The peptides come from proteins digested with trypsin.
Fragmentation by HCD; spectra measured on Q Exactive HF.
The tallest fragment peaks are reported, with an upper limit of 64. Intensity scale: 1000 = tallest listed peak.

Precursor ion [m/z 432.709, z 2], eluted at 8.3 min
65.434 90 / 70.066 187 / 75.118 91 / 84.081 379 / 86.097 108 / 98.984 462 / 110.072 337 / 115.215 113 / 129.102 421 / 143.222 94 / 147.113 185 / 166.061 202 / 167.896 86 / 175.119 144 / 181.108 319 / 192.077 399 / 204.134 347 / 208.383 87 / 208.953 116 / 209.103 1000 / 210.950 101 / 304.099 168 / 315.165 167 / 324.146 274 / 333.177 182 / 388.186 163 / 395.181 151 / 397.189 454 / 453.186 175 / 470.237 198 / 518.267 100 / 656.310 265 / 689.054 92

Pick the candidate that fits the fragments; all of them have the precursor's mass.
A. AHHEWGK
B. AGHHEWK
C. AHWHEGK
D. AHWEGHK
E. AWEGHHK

Choose C, AHWHEGK. Matched b and y ion counts: 5 for A, 2 for B, 8 for C, 6 for D and 2 for E.

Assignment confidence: 0.99
Assignments:
84.081 imm(K-17)
110.072 imm(H)
129.102 y1-18
147.113 y1
181.108 a2
204.134 y2
209.103 b2
315.165 y3-18
324.146 HW internal
333.177 y3
388.186 y6-18^2
395.181 b3
397.189 y6^2
453.186 WHE internal
470.237 y4
656.310 y5